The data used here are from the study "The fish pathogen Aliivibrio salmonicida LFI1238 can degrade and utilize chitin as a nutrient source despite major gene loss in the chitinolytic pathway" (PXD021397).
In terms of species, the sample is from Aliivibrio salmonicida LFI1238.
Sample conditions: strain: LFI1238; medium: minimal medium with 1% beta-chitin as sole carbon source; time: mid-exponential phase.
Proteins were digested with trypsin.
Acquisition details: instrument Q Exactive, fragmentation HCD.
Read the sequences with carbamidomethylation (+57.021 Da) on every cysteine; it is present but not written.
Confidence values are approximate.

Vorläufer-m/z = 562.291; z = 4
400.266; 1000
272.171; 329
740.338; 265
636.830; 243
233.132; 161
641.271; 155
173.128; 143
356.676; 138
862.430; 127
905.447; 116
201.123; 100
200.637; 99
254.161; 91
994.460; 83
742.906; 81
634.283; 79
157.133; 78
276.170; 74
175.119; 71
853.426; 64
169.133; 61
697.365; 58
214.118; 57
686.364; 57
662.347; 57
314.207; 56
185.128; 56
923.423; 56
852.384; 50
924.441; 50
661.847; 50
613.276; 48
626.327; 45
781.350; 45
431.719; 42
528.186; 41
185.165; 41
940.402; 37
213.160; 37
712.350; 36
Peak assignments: 400.266 -> y3 +PRK, 200.637 -> y3++, 905.447 -> y8, 626.327 -> y11++ +AFK, 661.847 -> y12++ +A, 697.365 -> y13++ +A, 528.186 -> b5, 641.271 -> b6 +L, 740.338 -> b7 +V, 853.426 -> b8 +I, 662.347 -> b13-H2O++, 613.276 -> a6, 157.133 -> IA-CO internal, 185.128 -> IA internal, 185.165 -> LV-CO internal, 213.160 -> LV internal, 214.118 -> AAA internal, 254.161 -> PR internal, 276.170 -> FK internal
Ranked matches:
1. GSMDHLVIAAAFKGEGFDPRK [0.90]
Mods: none | Molecular formula: C100H156N28O29S | Calculated mass: 2245.1314 Da | Backbone bonds with an ion: 8 of 20 | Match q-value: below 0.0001 | Protein match: Exported protein (VSAL_I2192, B6EIK7) | Measured neutral mass: 2245.135 Da